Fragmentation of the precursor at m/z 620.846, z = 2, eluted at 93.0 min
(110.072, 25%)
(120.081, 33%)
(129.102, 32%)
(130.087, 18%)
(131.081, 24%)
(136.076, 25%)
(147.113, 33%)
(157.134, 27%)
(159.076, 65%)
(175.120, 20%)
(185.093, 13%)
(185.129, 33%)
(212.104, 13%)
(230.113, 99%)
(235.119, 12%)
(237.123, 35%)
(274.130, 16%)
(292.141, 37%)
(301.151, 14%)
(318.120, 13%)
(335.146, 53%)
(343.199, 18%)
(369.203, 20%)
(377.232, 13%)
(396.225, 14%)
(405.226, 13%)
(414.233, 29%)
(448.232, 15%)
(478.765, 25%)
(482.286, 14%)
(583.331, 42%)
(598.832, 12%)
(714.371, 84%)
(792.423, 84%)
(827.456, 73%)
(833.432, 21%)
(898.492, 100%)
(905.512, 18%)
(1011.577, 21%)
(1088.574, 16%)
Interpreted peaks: 175.120 -> y1+ +R, 369.203 -> y3+ +HG, 482.286 -> y4+ +L, 583.331 -> y5+ +T, 714.371 -> y6+ +M, 827.456 -> y7+ +I, 898.492 -> y8+ +A, 1011.577 -> y9+ +L, 159.076 -> b2+ +SA, 230.113 -> b3+ +A, 343.199 -> b4+ +L, 414.233 -> b5+ +A, 405.226 -> y7-H2O++, 212.104 -> b3-H2O+, 396.225 -> b5-H2O+, 131.081 -> a2+, 157.134 -> int AL-CO, 185.129 -> int AL, 110.072 -> imm H
Sequence: SAALAIMTLHGR (99%)
Explained intensity: 58%; Cleavages seen: 9 of 11; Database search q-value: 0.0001; Protein match: RRM domain-containing protein (SHCRBa_115_J16_F_170, A0A059PZ40); Residues: 121-132

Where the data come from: Proteolytic enzyme: trypsin. Acquisition instrument: Q Exactive.